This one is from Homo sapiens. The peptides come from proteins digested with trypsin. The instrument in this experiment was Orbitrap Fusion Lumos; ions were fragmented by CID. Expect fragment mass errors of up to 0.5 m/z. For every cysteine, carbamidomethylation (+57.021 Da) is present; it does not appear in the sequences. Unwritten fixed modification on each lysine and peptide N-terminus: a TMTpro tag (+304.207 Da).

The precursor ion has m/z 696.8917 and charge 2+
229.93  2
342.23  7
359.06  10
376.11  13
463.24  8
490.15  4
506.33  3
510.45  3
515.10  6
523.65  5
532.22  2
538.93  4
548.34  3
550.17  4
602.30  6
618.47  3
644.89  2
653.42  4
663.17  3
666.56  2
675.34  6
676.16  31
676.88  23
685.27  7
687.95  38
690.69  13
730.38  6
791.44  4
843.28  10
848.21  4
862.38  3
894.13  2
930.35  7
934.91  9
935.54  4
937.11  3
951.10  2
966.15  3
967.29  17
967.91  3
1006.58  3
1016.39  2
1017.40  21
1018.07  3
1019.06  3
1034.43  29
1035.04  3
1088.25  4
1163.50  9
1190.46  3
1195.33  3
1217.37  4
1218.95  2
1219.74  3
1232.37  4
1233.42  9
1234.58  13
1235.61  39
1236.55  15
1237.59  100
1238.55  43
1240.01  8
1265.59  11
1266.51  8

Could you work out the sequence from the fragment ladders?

Precursor record: m/z 696.8917 | charge 2+ | neutral mass 1391.769 Da.

From the C-terminus, the y series, with water plus one proton (19.018) as its origin:
y? 359.06: +340.04 = a stretch that the mass alone does not identify
y? 515.10: +156.04 = tentatively R, or G + V, order unknown
y? 602.30: +87.20 = S
y? 730.38: +128.08 = Q
y? 843.28: +112.90 = L/I
y? 930.35: +87.07 = S
y? 1017.40: +87.05 = S
Difference between MH+ and the last y ion: 375.38 = A with the terminal +304.21

b-ion series, N-terminus onward, starting at 1.007 (a proton):
b1 376.11: +375.10 = A with the terminal +304.21
b2 463.24: +87.13 = S
b3 550.17: +86.93 = S
b4 663.17: +113.00 = L/I
b5 791.44: +128.27 = Q
b7 935.54: +144.10 = tentatively G + S, order unknown
b8 1034.43: +98.89 = V
The last b ion falls 340.34 short of MH+ minus water, which corresponds to a stretch that the mass alone does not identify

From b 935.54, y 515.10 and the neutral mass: 56.86 = G

Result: ASSLQSGV{340.04}, incomplete where a mass is shown. L = Leu or Ile.

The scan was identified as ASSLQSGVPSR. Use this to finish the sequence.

PSR accounts for the 340.04 gap (calc. 340.186).
Its calculated mass is 1391.769 Da, and the precursor gives 1391.769.

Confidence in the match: almost certain, 99%
Peak annotations:
mz,ion
359.06,y3
376.11,b1
463.24,b2
515.10,y5
532.22,b3-H2O
550.17,b3
602.30,y6
663.17,b4
687.95,precursor-H2O²⁺
730.38,y7
791.44,b5
843.28,y8
930.35,y9
935.54,b7
1016.39,b8-H2O
1017.40,y10
1034.43,b8